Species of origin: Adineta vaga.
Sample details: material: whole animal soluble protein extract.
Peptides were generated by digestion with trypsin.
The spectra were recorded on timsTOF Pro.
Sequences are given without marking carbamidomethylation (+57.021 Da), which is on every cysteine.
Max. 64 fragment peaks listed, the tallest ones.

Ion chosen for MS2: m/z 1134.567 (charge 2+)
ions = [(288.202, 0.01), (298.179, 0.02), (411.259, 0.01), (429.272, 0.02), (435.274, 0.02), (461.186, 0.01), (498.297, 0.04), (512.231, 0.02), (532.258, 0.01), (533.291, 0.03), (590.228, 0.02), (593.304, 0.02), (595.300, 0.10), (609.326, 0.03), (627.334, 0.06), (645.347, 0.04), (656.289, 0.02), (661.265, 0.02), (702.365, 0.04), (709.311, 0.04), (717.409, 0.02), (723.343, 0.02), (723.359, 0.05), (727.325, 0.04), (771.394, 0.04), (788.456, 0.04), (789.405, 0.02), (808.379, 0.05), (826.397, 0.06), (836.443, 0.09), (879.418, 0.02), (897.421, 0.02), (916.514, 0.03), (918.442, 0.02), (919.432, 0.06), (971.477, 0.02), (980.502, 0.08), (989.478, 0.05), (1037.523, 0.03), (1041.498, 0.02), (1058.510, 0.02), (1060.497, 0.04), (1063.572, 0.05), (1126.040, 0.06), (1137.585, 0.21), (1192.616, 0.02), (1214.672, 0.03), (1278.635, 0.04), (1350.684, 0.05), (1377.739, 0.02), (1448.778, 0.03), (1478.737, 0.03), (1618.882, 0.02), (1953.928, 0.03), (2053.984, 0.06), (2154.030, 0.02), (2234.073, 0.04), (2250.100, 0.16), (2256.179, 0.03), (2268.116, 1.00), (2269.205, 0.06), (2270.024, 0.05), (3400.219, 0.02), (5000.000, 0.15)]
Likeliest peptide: ITTLSEGSEASENILQCFLR, probability 0.99
Chemical formula: C96H158N26O35S
Matched intensity: 53%
Neutral mass: 2267.119 Da
Residues the ladder does not order: I1-T2, T3-L4, S5-E6, N13-I14, L19-R20
Interpreted peaks:
  288.20 y2
  298.18 b3-H2O
  411.26 b4-H2O
  429.27 b4
  435.27 y3
  498.30 b5-H2O
  595.30 y4
  627.33 b6-H2O
  645.35 b6
  702.37 b7
  723.36 y5
  771.39 b8-H2O
  789.41 b8
  836.44 y6
  918.44 b9
  971.48 b10-H2O
  989.48 b10
  1058.51 b11-H2O
  1063.57 y8
  1126.04 p-NH3(2+)
  1192.62 y9
  1350.68 y11
  2053.98 y18
  2268.12 p